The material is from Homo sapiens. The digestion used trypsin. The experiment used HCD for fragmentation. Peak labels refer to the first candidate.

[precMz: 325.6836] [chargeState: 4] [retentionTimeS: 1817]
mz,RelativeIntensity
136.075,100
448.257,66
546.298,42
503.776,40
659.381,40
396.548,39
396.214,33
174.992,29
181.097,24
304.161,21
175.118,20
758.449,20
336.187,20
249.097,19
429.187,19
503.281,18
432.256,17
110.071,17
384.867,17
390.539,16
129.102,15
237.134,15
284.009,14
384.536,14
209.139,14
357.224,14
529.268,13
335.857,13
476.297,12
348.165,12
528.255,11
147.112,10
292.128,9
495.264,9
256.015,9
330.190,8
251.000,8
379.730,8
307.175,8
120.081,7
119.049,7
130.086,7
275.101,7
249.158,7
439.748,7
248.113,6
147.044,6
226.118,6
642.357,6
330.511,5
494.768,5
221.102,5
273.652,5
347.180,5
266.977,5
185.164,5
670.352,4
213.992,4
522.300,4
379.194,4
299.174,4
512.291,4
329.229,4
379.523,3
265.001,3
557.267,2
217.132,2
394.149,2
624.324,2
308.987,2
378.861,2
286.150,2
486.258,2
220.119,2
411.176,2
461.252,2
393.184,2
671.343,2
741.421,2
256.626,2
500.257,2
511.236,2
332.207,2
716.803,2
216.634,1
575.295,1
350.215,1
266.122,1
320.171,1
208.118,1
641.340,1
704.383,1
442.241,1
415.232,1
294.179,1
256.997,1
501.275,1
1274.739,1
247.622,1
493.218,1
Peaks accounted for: {"imm. Y": 136.075, "y7(2+)": 448.257, "y4": 546.298, "y8-NH3(2+)": 503.776, "y5": 659.381, "y9(3+) isotope": 396.548, "y9(3+)": 396.214, "y2": 304.161, "y1": 175.118, "y6": 758.449, "int(YQH)": 429.187, "y8-H2O(2+)": 503.281, "y3": 432.256, "imm. H": 110.071, "int(HV)": 237.134, "int(HV-CO)": 209.139, "y4-NH3": 529.268, "int(YQHV)": 528.255, "int(YQ)": 292.128, "y6(2+)": 379.730, "a2": 249.158, "y7-NH3(2+)": 439.748, "y5-NH3": 642.357, "y4(2+)": 273.652, "y7(3+)": 299.174, "y8(2+)": 512.291, "y2-H2O": 286.150, "y6-NH3": 741.421, "y3(2+)": 216.634, "int(HVI)": 350.215, "int(QH)": 266.122, "y3-NH3(2+)": 208.118, "b5": 641.340, "y3-NH3": 415.232}
Sequences that fit:
  IYQHVINKER - 0.99
Modifications: none | Elemental formula: C58H94N18O16 | Intensity explained: 59% | Cleavages seen: 9 of 9 | Source protein: CTP synthase 2 (CTPS2, Q9NRF8) | Protein positions: 93-102